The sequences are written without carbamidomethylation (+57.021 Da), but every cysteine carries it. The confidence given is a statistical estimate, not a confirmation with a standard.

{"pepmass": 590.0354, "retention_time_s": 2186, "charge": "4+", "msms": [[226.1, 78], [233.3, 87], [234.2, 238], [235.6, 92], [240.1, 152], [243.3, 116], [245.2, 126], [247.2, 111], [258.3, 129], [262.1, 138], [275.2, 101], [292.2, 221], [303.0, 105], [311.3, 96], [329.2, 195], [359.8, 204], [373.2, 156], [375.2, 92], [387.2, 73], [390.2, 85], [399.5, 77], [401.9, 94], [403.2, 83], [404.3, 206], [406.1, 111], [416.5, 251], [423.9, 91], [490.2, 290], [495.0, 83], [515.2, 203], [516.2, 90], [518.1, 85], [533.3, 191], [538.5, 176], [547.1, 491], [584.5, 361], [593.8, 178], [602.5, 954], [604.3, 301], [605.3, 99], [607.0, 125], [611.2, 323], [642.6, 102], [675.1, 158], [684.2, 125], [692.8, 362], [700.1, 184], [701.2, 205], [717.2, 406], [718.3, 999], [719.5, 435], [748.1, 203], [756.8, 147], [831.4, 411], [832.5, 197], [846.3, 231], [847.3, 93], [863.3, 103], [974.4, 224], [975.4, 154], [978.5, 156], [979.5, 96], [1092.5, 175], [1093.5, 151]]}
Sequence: KAEWSDEQYQNFINAETKR [0.99]
Molecular formula: C103H153N29O35
Intensity explained: 59%
Bond coverage: 15 of 18
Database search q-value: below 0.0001
Observed mass: 2356.112 Da
Residues whose order the peaks leave open: K1-E3, K18-R19
Fragment assignments:
258.3 b(4)(2+)
303.0 y(2)
329.2 b(3)
387.2 y(3)-NH3
404.3 y(3)
423.9 b(7)(2+)
515.2 b(4)
516.2 b(4) M+1
533.3 y(4)
547.1 y(9)(2+)
602.5 b(5)
604.3 y(5)
605.3 y(5) M+1
611.2 y(10)(2+)
692.8 y(11)(2+)
717.2 b(6)
718.3 y(6)
719.5 y(6) M+1
831.4 y(7)
832.5 y(7) M+1
846.3 b(7)
847.3 b(7) M+1
974.4 b(8)
975.4 b(8) M+1
978.5 y(8)
979.5 y(8) M+1
1092.5 y(9)
1093.5 y(9) M+1

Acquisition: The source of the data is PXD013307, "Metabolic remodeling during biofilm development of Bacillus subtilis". The sample under study is from Bacillus subtilis subsp. subtilis NCIB 3610 = ATCC 6051 = DSM 10. Experimental condition: strain: NCIB 3610; material: pellicle biofilm cells; time: 32 h. The proteins were cleaved with trypsin. The method of fragmentation was HCD. Fragment masses are of low resolution, good to about 0.5 m/z.